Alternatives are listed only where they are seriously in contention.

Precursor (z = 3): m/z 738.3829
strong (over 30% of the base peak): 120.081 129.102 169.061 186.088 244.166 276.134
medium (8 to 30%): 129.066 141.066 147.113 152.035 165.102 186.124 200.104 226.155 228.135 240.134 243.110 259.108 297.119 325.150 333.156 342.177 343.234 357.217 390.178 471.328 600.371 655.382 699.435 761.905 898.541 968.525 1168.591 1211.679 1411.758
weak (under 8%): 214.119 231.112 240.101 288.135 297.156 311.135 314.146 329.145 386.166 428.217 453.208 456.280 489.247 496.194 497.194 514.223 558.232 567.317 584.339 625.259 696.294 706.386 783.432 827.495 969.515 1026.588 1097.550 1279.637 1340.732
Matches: {"GQFQNVQAEGQQAQVEKVPK": "99%"}
Formula: C95H153N29O32
Mass error: +1.5 ppm
Explained intensity: 72%
Observed mass: 2212.127 Da
Order taken from the database: G1-Q2, Q4-Q7, G10-Q11
Peak identities:
* 120.081 = F immonium
* 129.102 = y_1-H2O+
* 147.113 = y_1+
* 169.061 = b_2-NH3+
* 186.088 = b_2+
* 186.124 = int NV-CO
* 200.104 = int QA
* 214.119 = int NV
* 226.155 = y_2-H2O+
* 228.135 = int VQ
* 243.110 = int QN
* 244.166 = y_2+
* 276.134 = int QF
* 311.135 = int QAE-H2O
* 314.146 = int GQQ
* 329.145 = int QAE
* 333.156 = b_3+
* 342.177 = int QNV
* 343.234 = y_3+
* 386.166 = int QAEG
* 390.178 = int FQN
* 428.217 = int VQAE
* 456.280 = int VEKV
* 471.328 = y_4+
* 489.247 = int FQNV
* 558.232 = b_5-NH3+
* 600.371 = y_5+
* 699.435 = y_6+
* 706.386 = y_13++
* 761.905 = y_14-NH3++
* 827.495 = y_7+
* 898.541 = y_8+
* 1026.588 = y_9+
* 1211.679 = y_11+
* 1340.732 = y_12+
* 1411.758 = y_13+

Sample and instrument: Sample details: run type: standard. Fragmentation = HCD. The peptides are synthetic standards.